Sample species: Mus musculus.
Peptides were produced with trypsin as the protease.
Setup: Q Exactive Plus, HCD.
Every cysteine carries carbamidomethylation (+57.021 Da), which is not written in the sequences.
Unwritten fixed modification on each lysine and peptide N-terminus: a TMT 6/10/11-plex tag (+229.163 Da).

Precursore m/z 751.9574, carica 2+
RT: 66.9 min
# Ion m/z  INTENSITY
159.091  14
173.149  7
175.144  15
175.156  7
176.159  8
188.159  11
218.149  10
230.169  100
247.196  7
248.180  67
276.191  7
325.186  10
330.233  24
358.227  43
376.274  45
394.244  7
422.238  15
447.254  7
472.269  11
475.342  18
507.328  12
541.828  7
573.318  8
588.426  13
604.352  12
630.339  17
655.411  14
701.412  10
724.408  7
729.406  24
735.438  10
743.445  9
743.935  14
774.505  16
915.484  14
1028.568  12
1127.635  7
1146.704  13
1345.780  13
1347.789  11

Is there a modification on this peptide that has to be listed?
No.

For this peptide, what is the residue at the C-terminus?
Lysine [K].

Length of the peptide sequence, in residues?
9 residues long.

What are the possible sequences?
  QNTGVWLVK, probability 99%

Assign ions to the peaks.
- cleaved tag, 230.169
- y1, 376.274
- b1, 358.227
- a1, 330.233
- b5, 729.406
- y2, 475.342
- b4, 630.339
- y4, 774.505
- Imm-W, 159.091
- b6, 915.484
- y3, 588.426
- b7, 1028.568
- b2, 472.269
- a5, 701.412
- p-NH3 2+, 743.445
- b3, 573.318
- b8, 1127.635

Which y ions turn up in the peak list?
y1, y2, y3 and y4.